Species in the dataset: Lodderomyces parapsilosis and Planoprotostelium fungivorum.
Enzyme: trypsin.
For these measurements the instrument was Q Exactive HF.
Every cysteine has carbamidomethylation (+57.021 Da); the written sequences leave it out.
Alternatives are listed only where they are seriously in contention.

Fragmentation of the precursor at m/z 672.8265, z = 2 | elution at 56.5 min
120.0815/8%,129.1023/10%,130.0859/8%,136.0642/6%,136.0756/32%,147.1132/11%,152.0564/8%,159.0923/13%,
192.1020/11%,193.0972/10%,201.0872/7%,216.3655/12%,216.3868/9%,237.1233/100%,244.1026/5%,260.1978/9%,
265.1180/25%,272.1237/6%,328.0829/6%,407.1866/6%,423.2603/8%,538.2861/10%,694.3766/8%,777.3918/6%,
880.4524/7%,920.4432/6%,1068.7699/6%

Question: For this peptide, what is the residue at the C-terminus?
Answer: Lysine, i.e. K.

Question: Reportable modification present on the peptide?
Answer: None to report.

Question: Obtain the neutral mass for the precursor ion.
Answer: 1343.638 Da, the result of (m/z minus 1.00728) times 2.

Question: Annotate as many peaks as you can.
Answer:
a2: 237.1233
Imm-Y: 136.0756
b2: 265.1180
Imm-W: 159.0923
y1: 147.1132
y1-H2O: 129.1023
y4: 538.2861
y2: 260.1978
y6: 694.3766
y3: 423.2603
y1-NH3: 130.0859
y7: 880.4524
AE internal: 201.0872
GVD internal: 272.1237

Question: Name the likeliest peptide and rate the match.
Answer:
  TYAEWGVDYLK (almost certain, 99%)